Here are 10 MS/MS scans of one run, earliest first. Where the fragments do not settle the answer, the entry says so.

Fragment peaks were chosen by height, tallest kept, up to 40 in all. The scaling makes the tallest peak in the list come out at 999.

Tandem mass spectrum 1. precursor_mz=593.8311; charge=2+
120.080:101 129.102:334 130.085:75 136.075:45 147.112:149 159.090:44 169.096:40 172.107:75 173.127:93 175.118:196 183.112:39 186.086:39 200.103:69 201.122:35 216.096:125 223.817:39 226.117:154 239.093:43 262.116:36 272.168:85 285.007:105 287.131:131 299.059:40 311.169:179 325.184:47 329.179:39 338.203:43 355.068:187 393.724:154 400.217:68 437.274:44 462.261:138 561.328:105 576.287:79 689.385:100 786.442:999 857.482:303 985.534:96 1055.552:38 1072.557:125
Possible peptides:
1. ISQAPQVSISR with an M+1 precursor, probability 0.99
Formula: C50H88N16O17; Theoretical neutral mass: 1184.6513 Da; Protein match: Homeobox protein ARX (Arx, O35085)
What each peak is:
120.080 101 unknown
129.102 334 unknown
130.085 75 unknown
136.075 45 unknown
147.112 149 unknown
159.090 44 unknown
169.096 40 internal AP
172.107 75 internal QA-CO
173.127 93 a2+
175.118 196 y1+
183.112 39 b2-H2O+
186.086 39 unknown
200.103 69 internal QA
201.122 35 b2+
216.096 125 internal SQ
223.817 39 unknown
226.117 154 internal PQ
239.093 43 unknown
262.116 36 unknown
272.168 85 y5-H2O++
285.007 105 unknown
287.131 131 internal SQA
299.059 40 unknown
311.169 179 b3-H2O+
325.184 47 internal PQV
329.179 39 b3+
338.203 43 unknown
355.068 187 unknown
393.724 154 y7++
400.217 68 b4+
437.274 44 unknown
462.261 138 y4+
561.328 105 y5+
576.287 79 unknown
689.385 100 y6+
786.442 999 y7+
857.482 303 y8+
985.534 96 y9+
1055.552 38 y10-NH3+
1072.557 125 y10+

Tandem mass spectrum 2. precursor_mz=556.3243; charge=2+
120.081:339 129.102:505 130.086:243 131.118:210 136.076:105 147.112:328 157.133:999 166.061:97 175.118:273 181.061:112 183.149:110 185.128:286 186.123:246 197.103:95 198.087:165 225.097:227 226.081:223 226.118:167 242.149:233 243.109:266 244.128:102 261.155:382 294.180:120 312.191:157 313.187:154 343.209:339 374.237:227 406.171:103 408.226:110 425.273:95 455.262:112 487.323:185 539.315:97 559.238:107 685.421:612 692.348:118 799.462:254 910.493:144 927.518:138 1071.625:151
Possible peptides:
1. AIQNPTLINK, probability 0.99
Formula: C49H86N14O15; Theoretical neutral mass: 1110.6397 Da; Protein match: Transcription factor Sp2 (Sp2, Q9D2H6); Cleavage: one end was not made by the enzyme
What each peak is:
120.081 339 unknown
129.102 505 y1-H2O+
130.086 243 y1-NH3+
131.118 210 unknown
136.076 105 unknown
147.112 328 y1+
157.133 999 a2+
166.061 97 unknown
175.118 273 unknown
181.061 112 unknown
183.149 110 unknown
185.128 286 b2+
186.123 246 unknown
197.103 95 unknown
198.087 165 unknown
225.097 227 unknown
226.081 223 unknown
226.118 167 unknown
242.149 233 internal IQ
243.109 266 internal QN
244.128 102 y2-NH3+
261.155 382 y2+
294.180 120 internal PTL-H2O
312.191 157 internal PTL
313.187 154 b3+
343.209 339 y6++
374.237 227 y3+
406.171 103 unknown
408.226 110 unknown
425.273 95 internal PTLI
455.262 112 y8-H2O++
487.323 185 y4+
539.315 97 internal PTLIN
559.238 107 unknown
685.421 612 y6+
692.348 118 unknown
799.462 254 y7+
910.493 144 y8-NH3+
927.518 138 y8+
1071.625 151 unknown

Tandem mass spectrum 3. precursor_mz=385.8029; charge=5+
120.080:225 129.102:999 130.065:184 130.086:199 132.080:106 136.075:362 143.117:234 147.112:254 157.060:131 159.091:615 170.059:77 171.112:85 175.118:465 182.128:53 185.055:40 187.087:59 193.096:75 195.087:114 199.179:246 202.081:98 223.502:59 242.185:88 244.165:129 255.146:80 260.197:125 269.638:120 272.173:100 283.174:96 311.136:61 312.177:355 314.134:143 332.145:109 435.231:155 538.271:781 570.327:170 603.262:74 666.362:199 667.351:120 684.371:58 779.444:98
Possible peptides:
1. LLGHHVN(deam)GMWLKPEHR, probability 0.75
What each peak is:
120.080 225 unknown
129.102 999 unknown
130.065 184 unknown
130.086 199 unknown
132.080 106 unknown
136.075 362 unknown
143.117 234 unknown
147.112 254 unknown
157.060 131 unknown
159.091 615 Imm-W
170.059 77 unknown
171.112 85 unknown
175.118 465 y1+
182.128 53 unknown
185.055 40 unknown
187.087 59 unknown
193.096 75 unknown
195.087 114 unknown
199.179 246 a2+
202.081 98 unknown
223.502 59 unknown
242.185 88 unknown
244.165 129 unknown
255.146 80 unknown
260.197 125 unknown
269.638 120 y4++
272.173 100 unknown
283.174 96 unknown
311.136 61 unknown
312.177 355 y2+
314.134 143 unknown
332.145 109 internal GHH
435.231 155 unknown
538.271 781 y4+
570.327 170 unknown
603.262 74 unknown
666.362 199 y5+
667.351 120 unknown
684.371 58 unknown
779.444 98 y6+

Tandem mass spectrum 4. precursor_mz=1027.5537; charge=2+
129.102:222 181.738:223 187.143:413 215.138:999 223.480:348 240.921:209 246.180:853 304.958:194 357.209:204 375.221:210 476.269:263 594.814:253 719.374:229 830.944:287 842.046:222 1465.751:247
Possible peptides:
1. TLLASTHVNHNIYITEVK with an M+1 precursor, probability 0.90
Formula: C92H149N25O28; Theoretical neutral mass: 2052.1004 Da; Protein match: Activating molecule in BECN1-regulated autophagy protein 1 (Ambra1, A2AH22)
What each peak is:
129.102 222 y1-H2O+
181.738 223 unknown
187.143 413 a2+
215.138 999 b2+
223.480 348 unknown
240.921 209 unknown
246.180 853 y2+
304.958 194 unknown
357.209 204 y3-H2O+
375.221 210 y3+
476.269 263 y4+
594.814 253 unknown
719.374 229 unknown
830.944 287 b15-H2O++
842.046 222 unknown
1465.751 247 unknown

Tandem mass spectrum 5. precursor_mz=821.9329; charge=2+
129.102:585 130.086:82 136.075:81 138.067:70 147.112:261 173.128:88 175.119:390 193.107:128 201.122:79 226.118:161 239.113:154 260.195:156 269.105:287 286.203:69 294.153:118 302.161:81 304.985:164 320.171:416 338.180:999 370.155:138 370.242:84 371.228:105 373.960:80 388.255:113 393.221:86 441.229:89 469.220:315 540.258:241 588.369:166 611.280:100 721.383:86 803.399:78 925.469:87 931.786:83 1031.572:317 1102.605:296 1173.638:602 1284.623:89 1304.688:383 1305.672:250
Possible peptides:
1. VTHMAASNLESLQLK with an M+1 precursor, probability 0.99
Formula: C70H120N20O23S; Theoretical neutral mass: 1640.8556 Da; Protein match: E3 ubiquitin-protein ligase DZIP3 (Dzip3, Q7TPV2)
What each peak is:
129.102 585 y1-H2O+
130.086 82 y1-NH3+
136.075 81 unknown
138.067 70 unknown
147.112 261 y1+
173.128 88 a2+
175.119 390 unknown
193.107 128 unknown
201.122 79 b2+
226.118 161 unknown
239.113 154 internal TH
260.195 156 y2+
269.105 287 internal HM
286.203 69 unknown
294.153 118 unknown
302.161 81 unknown
304.985 164 unknown
320.171 416 b3-H2O+
338.180 999 b3+
370.155 138 internal THM
370.242 84 y3-H2O+
371.228 105 y3-NH3+
373.960 80 unknown
388.255 113 y3+
393.221 86 unknown
441.229 89 a4+
469.220 315 b4+
540.258 241 b5+
588.369 166 y5+
611.280 100 unknown
721.383 86 y13++
803.399 78 unknown
925.469 87 unknown
931.786 83 unknown
1031.572 317 y9+
1102.605 296 y10+
1173.638 602 y11+
1284.623 89 unknown
1304.688 383 y12+
1305.672 250 unknown

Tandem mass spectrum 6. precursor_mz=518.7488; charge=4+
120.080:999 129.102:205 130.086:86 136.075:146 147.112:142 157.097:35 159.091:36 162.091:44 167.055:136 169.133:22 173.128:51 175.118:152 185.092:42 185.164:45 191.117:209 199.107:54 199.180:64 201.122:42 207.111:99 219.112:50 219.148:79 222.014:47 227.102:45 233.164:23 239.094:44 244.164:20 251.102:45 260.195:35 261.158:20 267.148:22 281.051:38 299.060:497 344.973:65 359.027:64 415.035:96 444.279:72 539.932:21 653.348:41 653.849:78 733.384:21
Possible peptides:
1. AFFSPENYKDHSMAPSLK with an M+3 precursor, probability 0.85
Formula: C94H137N23O28S; Theoretical neutral mass: 2067.9724 Da; Protein match: Little elongation complex subunit 2 (Ice2, Q3UZ18)
What each peak is:
120.080 999 Imm-F
129.102 205 y1-H2O+
130.086 86 y1-NH3+
136.075 146 Imm-Y
147.112 142 y1+
157.097 35 internal SP-CO
159.091 36 unknown
162.091 44 unknown
167.055 136 unknown
169.133 22 unknown
173.128 51 internal SL-CO
175.118 152 unknown
185.092 42 internal SP
185.164 45 unknown
191.117 209 a2+
199.107 54 internal PE-CO
199.180 64 unknown
201.122 42 internal SL
207.111 99 unknown
219.112 50 b2+
219.148 79 unknown
222.014 47 unknown
227.102 45 internal PE
233.164 23 unknown
239.094 44 unknown
244.164 20 unknown
251.102 45 unknown
260.195 35 y2+
261.158 20 unknown
267.148 22 unknown
281.051 38 unknown
299.060 497 unknown
344.973 65 unknown
359.027 64 unknown
415.035 96 unknown
444.279 72 y4+
539.932 21 unknown
653.348 41 unknown
653.849 78 unknown
733.384 21 y7+

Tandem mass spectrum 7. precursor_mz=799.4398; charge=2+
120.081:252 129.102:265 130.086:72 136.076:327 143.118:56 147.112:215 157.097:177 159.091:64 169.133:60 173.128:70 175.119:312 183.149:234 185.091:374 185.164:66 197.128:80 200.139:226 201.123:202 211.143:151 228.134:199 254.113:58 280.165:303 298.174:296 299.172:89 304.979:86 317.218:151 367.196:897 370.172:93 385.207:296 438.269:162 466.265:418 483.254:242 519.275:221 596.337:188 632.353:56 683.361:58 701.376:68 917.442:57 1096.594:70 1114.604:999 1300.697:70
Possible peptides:
1. SPISVPGGSALISN(deam)LGK, probability 0.98
Formula: C70H120N18O24; Theoretical neutral mass: 1596.8723 Da; Protein match: Host cell factor 1 (Hcfc1, Q61191)
What each peak is:
120.081 252 unknown
129.102 265 y1-H2O+
130.086 72 y1-NH3+
136.076 327 unknown
143.118 56 unknown
147.112 215 y1+
157.097 177 a2+
159.091 64 unknown
169.133 60 internal VP-CO
173.128 70 internal IS-CO
175.119 312 unknown
183.149 234 internal PI-CO
185.091 374 b2+
185.164 66 unknown
197.128 80 internal VP
200.139 226 unknown
201.123 202 internal IS
211.143 151 internal PI
228.134 199 unknown
254.113 58 unknown
280.165 303 b3-H2O+
298.174 296 b3+
299.172 89 unknown
304.979 86 unknown
317.218 151 y3+
367.196 897 b4-H2O+
370.172 93 internal PGGSA
385.207 296 b4+
438.269 162 unknown
466.265 418 b5-H2O+
483.254 242 internal PGGSAL
519.275 221 y5+
596.337 188 unknown
632.353 56 y6+
683.361 58 unknown
701.376 68 unknown
917.442 57 unknown
1096.594 70 y12-H2O+
1114.604 999 y12+
1300.697 70 y14+

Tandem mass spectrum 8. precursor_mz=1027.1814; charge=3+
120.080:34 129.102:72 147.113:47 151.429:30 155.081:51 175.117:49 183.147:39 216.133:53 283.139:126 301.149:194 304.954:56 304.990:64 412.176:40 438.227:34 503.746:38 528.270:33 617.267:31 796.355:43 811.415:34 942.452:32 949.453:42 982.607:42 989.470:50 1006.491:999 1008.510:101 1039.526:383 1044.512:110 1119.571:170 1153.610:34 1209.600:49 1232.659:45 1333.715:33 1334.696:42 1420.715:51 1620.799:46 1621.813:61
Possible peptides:
1. SKAPGSPVSSLSADQASSSTLLPLNSGEFSR with an M+2 precursor, probability 0.90
Formula: C130H213N37O49; Theoretical neutral mass: 3076.5313 Da; Protein match: Tether containing UBX domain for GLUT4 (Aspscr1, Q8VBT9)
What each peak is:
120.080 34 Imm-F
129.102 72 unknown
147.113 47 unknown
151.429 30 unknown
155.081 51 internal PG
175.117 49 y1+
183.147 39 unknown
216.133 53 b2+
283.139 126 unknown
301.149 194 unknown
304.954 56 unknown
304.990 64 unknown
412.176 40 unknown
438.227 34 unknown
503.746 38 y9++
528.270 33 b6+
617.267 31 unknown
796.355 43 y7+
811.415 34 b9+
942.452 32 unknown
949.453 42 unknown
982.607 42 unknown
989.470 50 y9-NH3+
1006.491 999 y9+
1008.510 101 unknown
1039.526 383 unknown
1044.512 110 unknown
1119.571 170 y10+
1153.610 34 unknown
1209.600 49 unknown
1232.659 45 y11+
1333.715 33 y12+
1334.696 42 unknown
1420.715 51 y13+
1620.799 46 unknown
1621.813 61 unknown

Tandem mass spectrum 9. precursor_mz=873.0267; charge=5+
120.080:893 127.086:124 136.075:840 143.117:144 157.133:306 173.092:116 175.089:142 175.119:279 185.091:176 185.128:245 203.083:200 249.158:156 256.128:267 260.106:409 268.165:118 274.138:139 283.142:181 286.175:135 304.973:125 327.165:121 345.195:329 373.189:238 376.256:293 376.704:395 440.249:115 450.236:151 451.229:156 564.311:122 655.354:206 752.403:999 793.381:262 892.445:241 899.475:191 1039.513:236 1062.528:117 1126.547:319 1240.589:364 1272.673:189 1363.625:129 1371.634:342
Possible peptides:
1. LATTALYFTYSALEEEMDRNKDHPAFAPLYFPTELHR with an M+3 precursor, probability 0.60
What each peak is:
120.080 893 Imm-F
127.086 124 unknown
136.075 840 Imm-Y
143.117 144 unknown
157.133 306 a2+
173.092 116 internal AT
175.089 142 unknown
175.119 279 y1+
185.091 176 unknown
185.128 245 b2+
203.083 200 unknown
249.158 156 unknown
256.128 267 internal ATT-H2O
260.106 409 unknown
268.165 118 b3-H2O+
274.138 139 internal ATT
283.142 181 unknown
286.175 135 b3+
304.973 125 unknown
327.165 121 unknown
345.195 329 unknown
373.189 238 unknown
376.256 293 unknown
376.704 395 y6++
440.249 115 b5-H2O+
450.236 151 y7++
451.229 156 unknown
564.311 122 unknown
655.354 206 y5+
752.403 999 y6+
793.381 262 unknown
892.445 241 unknown
899.475 191 y7+
1039.513 236 unknown
1062.528 117 y8+
1126.547 319 unknown
1240.589 364 unknown
1272.673 189 y10+
1363.625 129 unknown
1371.634 342 unknown

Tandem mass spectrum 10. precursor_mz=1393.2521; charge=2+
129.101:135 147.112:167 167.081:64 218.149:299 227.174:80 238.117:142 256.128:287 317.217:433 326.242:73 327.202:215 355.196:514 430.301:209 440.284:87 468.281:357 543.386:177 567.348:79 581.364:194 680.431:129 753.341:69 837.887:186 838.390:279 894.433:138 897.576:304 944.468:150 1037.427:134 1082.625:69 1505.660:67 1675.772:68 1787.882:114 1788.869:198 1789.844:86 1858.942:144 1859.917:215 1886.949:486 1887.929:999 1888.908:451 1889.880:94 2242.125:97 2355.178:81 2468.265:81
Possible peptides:
1. AFSEADMERPLQ(deam)ELGLVPSAVLIVAK with an M+1 precursor, probability 0.90
Formula: C125H206N30O39S; Theoretical neutral mass: 2783.4779 Da; Protein match: UBX domain-containing protein 1 (Ubxn1, Q922Y1)
What each peak is:
129.101 135 y1-H2O+
147.112 167 y1+
167.081 64 unknown
218.149 299 y2+
227.174 80 internal LI
238.117 142 internal PSA-H2O
256.128 287 internal PSA
317.217 433 y3+
326.242 73 internal VLI
327.202 215 unknown
355.196 514 internal VPSA
430.301 209 y4+
440.284 87 unknown
468.281 357 internal PSAVL
543.386 177 y5+
567.348 79 unknown
581.364 194 internal PSAVLI
680.431 129 unknown
753.341 69 b13++
837.887 186 unknown
838.390 279 b15++
894.433 138 unknown
897.576 304 y9+
944.468 150 b17++
1037.427 134 b9+
1082.625 69 y20++
1505.660 67 b13+
1675.772 68 b15+
1787.882 114 unknown
1788.869 198 b16+
1789.844 86 unknown
1858.942 144 unknown
1859.917 215 a17+
1886.949 486 unknown
1887.929 999 b17+
1888.908 451 unknown
1889.880 94 unknown
2242.125 97 b21+
2355.178 81 b22+
2468.265 81 b23+

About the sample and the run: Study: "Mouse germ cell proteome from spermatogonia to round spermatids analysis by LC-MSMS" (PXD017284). Taxonomy: Mus musculus. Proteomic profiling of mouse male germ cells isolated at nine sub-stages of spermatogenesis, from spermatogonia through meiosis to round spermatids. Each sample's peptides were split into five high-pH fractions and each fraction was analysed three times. Sample details: material: male germ cells; fraction: fraction 4. The enzyme used for digestion was trypsin. Instrument: Q Exactive HF, HCD.